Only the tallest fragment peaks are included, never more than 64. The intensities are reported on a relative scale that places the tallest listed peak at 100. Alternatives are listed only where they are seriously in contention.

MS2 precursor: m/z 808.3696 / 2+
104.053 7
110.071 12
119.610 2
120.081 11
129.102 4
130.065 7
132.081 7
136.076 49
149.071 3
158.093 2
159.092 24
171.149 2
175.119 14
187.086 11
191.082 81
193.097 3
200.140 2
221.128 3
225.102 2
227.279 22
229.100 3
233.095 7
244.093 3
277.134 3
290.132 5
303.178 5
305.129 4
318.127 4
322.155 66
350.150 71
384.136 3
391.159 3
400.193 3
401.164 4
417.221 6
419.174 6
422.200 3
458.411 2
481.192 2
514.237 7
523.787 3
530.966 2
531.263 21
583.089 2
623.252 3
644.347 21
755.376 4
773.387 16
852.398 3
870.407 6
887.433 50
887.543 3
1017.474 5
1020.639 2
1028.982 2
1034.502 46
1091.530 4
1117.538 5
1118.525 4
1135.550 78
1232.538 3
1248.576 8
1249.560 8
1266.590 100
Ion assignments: y1 +R at 175.119, y2 +Q at 303.178, y3 +N at 417.221, y4 +N at 531.263, y5 +I at 644.347, y6 +E at 773.387, y7 +N at 887.433, y8 +F at 1034.502, y9 +T at 1135.550, y10 +M at 1266.590, b2 +YW at 350.150, b3 +M at 481.192, y1-NH3 at 158.093, y3-NH3 at 400.193, y4-NH3 at 514.237, y6-H2O at 755.376, y7-NH3 at 870.407, y8-NH3 at 1017.474, y9-H2O at 1117.538, y9-NH3 at 1118.525, y10-H2O at 1248.576, y10-NH3 at 1249.560, a2 at 322.155, int. MT at 233.095, int. NE at 244.093, int. WM-CO at 290.132, int. WM at 318.127, int. FNE at 391.159, int. WMT-H2O at 401.164, int. WMT at 419.174, imm M at 104.053, imm F at 120.081, imm Y at 136.076, imm W at 159.092
Candidate: YWMTFNEINNQR
Confidence: very high
Chemical formula: C72H102N20O21S
Calculated monoisotopic mass: 1614.7249 Da
Intensity explained: 77%
Bonds covered: 10 of 11
Order not fixed by the main ion series: Y1-W2

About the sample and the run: The sample was digested using trypsin. Fragmentation by HCD.